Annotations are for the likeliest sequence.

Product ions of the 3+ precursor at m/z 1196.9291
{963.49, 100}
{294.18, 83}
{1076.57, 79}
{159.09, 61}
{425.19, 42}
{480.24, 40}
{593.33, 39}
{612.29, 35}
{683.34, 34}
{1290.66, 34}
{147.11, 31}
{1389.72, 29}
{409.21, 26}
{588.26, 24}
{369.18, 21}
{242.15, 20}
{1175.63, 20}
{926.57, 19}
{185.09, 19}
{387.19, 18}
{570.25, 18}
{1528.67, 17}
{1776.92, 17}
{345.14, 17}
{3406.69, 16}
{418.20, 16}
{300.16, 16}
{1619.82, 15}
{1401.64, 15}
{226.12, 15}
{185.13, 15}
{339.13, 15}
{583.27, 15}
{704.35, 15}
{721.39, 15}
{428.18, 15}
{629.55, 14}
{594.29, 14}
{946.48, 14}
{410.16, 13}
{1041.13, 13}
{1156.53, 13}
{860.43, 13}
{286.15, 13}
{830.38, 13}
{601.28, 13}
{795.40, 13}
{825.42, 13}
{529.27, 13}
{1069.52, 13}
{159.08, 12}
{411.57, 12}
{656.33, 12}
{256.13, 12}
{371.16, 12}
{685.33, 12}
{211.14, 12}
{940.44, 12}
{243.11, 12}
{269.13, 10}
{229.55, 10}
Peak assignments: 147.11 y1, 294.18 y2, 409.21 y3, 480.24 y4, 593.33 y5, 721.39 y6, 963.49 y8, 1076.57 y9, 1175.63 y10, 1290.66 y11, 1389.72 y12, 1619.82 y14, 185.13 b2, 387.19 b4, 704.35 y6-NH3, 946.48 y8-NH3, 369.18 b4-H2O, 612.29 b7-H2O, 683.34 b8-H2O, 242.15 internal LQ, 243.11 internal NQ, 286.15 internal WV, 300.16 internal LAD, 159.09 immonium W
Call: ALSDATAAAEEGEALQWVVGTEVDVINQQLADFK [0.90]
Formula: C157H246N40O56 | Calculated mass: 3587.7631 Da | Explained intensity: 59% | Bond coverage: 14 of 33 | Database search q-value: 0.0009

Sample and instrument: Organism: Cricetulus griseus. The study asks why mutant Chinese hamster ovary cells (CHO-MG) take up less polyamine and resist the polyamine synthesis inhibitor MGBG. Label-free membrane proteomics compared four biological replicates each of wild-type CHO and CHO-MG cells, alongside genome sequencing and knockdown or complementation of ATP13A3. The sample: strain: CHO cells; material: cells; extract: membrane fraction. The digestion used trypsin. MS used: Q Exactive HF. Peaks come from MaxQuant's processed lists, in which most multiply charged fragments are given as 1+.